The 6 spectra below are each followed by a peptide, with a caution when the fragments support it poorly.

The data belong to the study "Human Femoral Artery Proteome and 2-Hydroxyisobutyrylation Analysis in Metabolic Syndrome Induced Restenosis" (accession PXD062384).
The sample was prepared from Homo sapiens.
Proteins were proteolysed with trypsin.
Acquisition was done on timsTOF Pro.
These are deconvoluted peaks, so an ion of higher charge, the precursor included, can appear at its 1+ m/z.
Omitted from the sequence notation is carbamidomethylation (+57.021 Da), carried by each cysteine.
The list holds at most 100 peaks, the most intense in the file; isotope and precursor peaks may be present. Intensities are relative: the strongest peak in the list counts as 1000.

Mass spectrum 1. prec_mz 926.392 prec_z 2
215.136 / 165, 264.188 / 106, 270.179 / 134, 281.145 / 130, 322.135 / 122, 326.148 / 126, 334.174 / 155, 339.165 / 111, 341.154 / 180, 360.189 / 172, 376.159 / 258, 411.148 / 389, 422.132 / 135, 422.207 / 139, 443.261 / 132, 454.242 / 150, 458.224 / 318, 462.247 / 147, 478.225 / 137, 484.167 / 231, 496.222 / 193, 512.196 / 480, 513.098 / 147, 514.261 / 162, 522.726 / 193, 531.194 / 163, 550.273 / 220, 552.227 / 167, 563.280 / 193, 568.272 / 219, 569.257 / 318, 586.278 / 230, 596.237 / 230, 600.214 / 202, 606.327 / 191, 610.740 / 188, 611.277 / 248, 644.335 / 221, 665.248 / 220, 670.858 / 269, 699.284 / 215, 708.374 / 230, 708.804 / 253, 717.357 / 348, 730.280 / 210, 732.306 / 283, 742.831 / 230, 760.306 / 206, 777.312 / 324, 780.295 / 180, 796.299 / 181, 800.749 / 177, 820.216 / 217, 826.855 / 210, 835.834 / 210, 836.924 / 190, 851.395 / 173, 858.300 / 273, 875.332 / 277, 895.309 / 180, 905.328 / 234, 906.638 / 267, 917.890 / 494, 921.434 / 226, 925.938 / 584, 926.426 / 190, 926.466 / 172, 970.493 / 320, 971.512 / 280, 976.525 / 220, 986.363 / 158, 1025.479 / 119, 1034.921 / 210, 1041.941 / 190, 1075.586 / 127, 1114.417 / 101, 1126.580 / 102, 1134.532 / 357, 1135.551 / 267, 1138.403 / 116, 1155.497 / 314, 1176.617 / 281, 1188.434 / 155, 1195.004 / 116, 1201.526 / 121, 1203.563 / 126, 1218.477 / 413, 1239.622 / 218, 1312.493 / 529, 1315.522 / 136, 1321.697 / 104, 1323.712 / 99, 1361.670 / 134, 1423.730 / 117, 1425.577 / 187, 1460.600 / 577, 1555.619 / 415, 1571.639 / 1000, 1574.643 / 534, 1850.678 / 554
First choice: ELNTQWDHMCQQVY
Reliability: 40%
Other candidates: something else (60%)
Peak identities: 215.136 = a2, 281.145 = y2, 339.165 = b3-18, 458.224 = b4, 568.272 = b5-18, 569.257 = b5-17, 586.278 = b5, 777.312 = b12-18(2+), 826.855 = b13-18(2+), 917.890 = prec-17(2+), 1155.497 = b9, 1315.522 = b10, 1425.577 = b11-18, 1571.639 = b12

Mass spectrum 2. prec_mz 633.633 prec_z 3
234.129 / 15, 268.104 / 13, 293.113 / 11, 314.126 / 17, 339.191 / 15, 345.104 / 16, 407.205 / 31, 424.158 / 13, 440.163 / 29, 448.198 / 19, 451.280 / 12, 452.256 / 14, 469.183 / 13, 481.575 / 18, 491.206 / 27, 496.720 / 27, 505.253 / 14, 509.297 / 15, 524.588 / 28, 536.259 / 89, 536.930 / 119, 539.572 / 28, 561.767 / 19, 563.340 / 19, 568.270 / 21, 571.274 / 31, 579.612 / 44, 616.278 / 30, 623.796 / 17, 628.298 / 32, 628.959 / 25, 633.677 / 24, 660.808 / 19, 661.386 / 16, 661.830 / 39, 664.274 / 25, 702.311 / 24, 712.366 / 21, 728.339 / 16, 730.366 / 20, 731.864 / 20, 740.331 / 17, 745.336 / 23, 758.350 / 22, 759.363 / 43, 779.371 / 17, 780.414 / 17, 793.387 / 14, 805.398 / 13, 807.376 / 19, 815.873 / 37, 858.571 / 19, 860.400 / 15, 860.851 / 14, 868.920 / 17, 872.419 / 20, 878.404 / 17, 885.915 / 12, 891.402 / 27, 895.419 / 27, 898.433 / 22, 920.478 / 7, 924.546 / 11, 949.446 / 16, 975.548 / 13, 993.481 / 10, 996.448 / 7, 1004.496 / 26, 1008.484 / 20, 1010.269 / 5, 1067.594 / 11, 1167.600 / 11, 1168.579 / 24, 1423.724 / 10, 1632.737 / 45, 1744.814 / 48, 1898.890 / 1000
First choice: YEFHSLNIHSCELLH
Reliability: 90%
Other candidates: none found
PTMs: only the fixed ones
Calculated mass: 1897.8781 Da
Matched intensity: 51%
Backbone bonds with an ion: 10 of 14
Peak identities: 293.113 = b2, 561.767 = y9(2+), 571.274 = b9(2+), 661.830 = y11(2+), 664.274 = b5, 730.366 = y12(2+), 740.331 = y6-18, 758.350 = y6, 759.363 = b6-18, 815.873 = b13(2+), 872.419 = b14(2+), 891.402 = b7, 895.419 = y7, 1004.496 = b8, 1008.484 = y8, 1898.890 = prec

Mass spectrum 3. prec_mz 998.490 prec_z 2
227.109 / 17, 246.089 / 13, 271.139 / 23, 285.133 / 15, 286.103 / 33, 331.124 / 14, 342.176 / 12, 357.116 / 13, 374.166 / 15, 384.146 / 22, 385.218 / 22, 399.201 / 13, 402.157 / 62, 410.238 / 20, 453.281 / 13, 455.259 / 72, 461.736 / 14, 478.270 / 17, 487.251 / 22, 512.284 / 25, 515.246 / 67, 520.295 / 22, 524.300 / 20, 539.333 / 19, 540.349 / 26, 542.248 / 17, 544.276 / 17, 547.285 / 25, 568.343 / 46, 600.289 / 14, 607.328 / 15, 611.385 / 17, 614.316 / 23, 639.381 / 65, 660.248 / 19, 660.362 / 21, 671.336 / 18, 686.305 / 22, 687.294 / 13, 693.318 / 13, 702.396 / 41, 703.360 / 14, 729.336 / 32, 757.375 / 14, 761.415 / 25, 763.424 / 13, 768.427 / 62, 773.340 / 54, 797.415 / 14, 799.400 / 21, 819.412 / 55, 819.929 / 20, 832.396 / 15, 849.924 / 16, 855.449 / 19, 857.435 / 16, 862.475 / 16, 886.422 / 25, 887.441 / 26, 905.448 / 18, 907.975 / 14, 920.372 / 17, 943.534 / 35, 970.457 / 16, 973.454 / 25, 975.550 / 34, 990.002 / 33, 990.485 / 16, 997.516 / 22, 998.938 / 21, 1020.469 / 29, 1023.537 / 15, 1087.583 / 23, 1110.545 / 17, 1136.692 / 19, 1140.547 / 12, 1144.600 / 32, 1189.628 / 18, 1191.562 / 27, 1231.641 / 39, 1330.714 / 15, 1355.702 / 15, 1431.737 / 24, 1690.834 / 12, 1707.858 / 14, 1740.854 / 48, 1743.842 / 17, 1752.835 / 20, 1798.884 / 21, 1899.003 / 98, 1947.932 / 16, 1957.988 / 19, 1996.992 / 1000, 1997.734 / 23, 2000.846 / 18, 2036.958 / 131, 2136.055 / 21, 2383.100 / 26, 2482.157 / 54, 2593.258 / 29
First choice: HFCGGTLISPEWVLTAAH
Reliability: 85%
Other candidates: something else (15%)
PTMs: only the fixed ones
Calculated mass: 1994.9673 Da
Matched intensity: 9%
Backbone bonds with an ion: 11 of 17
Peak identities: 227.109 = y2, 285.133 = b2, 399.201 = y4, 512.284 = y5, 600.289 = b11(2+), 660.248 = b6, 693.318 = b12(2+), 773.340 = b7, 797.415 = y7, 799.400 = b14(2+), 849.924 = b15(2+), 886.422 = b8, 973.454 = b9, 1023.537 = y9, 1110.545 = y10

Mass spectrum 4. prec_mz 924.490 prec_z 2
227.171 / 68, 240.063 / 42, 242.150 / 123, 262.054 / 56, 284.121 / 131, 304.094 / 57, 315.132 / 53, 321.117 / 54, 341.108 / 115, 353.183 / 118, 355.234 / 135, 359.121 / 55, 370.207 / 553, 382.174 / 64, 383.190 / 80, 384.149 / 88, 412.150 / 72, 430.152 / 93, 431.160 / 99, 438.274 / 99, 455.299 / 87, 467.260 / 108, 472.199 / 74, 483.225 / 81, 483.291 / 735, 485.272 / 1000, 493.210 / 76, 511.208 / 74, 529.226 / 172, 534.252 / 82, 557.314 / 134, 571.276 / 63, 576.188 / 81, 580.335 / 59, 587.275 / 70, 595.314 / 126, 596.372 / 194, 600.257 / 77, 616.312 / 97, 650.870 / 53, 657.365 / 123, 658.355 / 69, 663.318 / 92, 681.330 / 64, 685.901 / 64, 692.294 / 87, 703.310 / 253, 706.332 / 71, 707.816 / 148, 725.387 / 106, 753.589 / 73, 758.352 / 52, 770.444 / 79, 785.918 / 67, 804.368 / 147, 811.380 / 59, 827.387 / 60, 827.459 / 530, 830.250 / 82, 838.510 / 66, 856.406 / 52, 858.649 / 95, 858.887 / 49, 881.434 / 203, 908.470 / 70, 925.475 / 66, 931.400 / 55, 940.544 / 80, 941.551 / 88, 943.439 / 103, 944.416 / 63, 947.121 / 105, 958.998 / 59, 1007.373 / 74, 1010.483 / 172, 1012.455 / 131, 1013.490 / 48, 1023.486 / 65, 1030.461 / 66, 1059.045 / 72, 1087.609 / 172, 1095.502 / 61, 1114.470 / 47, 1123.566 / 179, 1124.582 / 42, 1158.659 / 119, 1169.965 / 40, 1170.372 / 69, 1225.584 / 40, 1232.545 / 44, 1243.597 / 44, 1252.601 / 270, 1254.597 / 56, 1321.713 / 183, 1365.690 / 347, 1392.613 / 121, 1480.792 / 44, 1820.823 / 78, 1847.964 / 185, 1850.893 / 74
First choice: IQQIIEIEDTFETLR
Reliability: 99%
Other candidates: none found
PTMs: none
Calculated mass: 1846.9676 Da
Matched intensity: 28%
Backbone bonds with an ion: 7 of 14
Peak identities: 242.150 = b2, 353.183 = b3-17, 355.234 = internal QII, 370.207 = b3, 455.299 = a4, 483.291 = b4, 596.372 = b5, 838.510 = b7, 881.434 = y7, 1010.483 = y8, 1123.566 = y9, 1252.601 = y10, 1365.690 = y11, 1847.964 = prec

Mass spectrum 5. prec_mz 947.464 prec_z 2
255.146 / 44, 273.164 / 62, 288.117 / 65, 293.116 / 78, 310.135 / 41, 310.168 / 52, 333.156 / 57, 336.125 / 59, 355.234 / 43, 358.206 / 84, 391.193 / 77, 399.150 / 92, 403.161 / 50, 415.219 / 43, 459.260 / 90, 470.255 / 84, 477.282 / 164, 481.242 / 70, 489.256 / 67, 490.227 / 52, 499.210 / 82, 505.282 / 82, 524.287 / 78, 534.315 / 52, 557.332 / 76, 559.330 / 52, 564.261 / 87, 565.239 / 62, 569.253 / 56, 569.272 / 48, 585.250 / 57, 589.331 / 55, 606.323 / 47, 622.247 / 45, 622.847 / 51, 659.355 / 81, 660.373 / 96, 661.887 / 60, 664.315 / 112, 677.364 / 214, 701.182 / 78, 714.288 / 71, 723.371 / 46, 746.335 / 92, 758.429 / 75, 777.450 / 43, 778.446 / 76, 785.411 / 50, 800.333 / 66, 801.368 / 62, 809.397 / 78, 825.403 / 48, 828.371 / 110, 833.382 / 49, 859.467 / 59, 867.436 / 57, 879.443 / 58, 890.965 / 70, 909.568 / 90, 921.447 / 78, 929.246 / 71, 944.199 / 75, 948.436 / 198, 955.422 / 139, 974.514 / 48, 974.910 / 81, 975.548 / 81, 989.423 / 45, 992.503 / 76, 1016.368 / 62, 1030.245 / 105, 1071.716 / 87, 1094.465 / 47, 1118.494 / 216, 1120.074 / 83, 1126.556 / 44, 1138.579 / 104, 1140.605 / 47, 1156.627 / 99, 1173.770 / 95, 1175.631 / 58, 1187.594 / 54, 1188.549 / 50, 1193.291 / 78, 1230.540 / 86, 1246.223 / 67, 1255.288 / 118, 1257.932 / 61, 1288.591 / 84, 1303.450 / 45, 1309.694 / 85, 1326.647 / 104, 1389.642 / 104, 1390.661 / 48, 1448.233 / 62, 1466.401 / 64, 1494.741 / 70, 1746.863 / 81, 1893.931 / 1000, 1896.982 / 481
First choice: FPLFTAVYQICYESR
Reliability: 99%
Other candidates: none found
PTMs: only the fixed ones
Calculated mass: 1892.9131 Da
Matched intensity: 18%
Backbone bonds with an ion: 10 of 14
Peak identities: 358.206 = b3, 391.193 = y3, 477.282 = a4, 505.282 = b4, 606.323 = b5, 659.355 = b6-18, 677.364 = b6, 714.288 = y5, 758.429 = b7-18, 825.403 = y13(2+), 955.422 = y7, 1118.494 = y8, 1288.591 = y10, 1389.642 = y11, 1746.863 = y14

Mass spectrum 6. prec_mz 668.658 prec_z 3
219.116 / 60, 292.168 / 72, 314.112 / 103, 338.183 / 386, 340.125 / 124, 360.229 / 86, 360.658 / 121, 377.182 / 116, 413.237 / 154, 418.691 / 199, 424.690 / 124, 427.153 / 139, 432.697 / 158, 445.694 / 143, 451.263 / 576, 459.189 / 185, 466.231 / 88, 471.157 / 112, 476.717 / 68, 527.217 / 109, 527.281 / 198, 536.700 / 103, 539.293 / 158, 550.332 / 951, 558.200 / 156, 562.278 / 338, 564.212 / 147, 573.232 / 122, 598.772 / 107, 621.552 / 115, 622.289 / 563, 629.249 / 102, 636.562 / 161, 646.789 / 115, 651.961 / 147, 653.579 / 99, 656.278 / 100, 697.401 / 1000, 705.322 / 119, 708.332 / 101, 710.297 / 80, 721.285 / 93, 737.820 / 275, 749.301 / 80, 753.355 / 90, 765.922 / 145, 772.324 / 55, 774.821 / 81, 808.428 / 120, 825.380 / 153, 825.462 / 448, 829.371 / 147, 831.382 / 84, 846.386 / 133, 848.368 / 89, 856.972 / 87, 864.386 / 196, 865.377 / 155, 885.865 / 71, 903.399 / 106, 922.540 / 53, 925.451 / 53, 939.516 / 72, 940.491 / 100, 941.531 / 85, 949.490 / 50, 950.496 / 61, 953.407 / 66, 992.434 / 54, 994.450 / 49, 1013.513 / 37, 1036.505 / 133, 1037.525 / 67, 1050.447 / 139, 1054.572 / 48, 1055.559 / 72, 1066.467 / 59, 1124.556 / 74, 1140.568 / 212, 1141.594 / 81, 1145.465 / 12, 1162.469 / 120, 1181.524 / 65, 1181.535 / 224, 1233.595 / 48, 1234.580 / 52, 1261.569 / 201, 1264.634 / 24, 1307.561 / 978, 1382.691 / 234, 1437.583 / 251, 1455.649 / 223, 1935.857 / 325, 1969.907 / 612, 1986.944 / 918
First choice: KYN[+0.9840]SQNQSNNQFVLYR
Reliability: 70%
Other candidates: KYNSQ[+0.9840]NQSNNQFVLYR (25%)
Peak identities for the first candidate: 292.168 = b2, 338.183 = y2, 360.229 = internal FVL, 413.237 = y6(2+), 432.697 = b7(2+), 451.263 = y3, 527.281 = y8(2+), 550.332 = y4, 562.278 = y9-17(2+), 622.289 = b5, 697.401 = y5, 808.428 = y6-17, 825.380 = b14-17(2+), 825.462 = y6, 846.386 = b7-18, 864.386 = b7, 939.516 = y7, 1036.505 = y8-17, 1140.568 = y9, 1162.469 = b10-17, 1307.561 = b11, 1382.691 = y11, 1437.583 = b12-17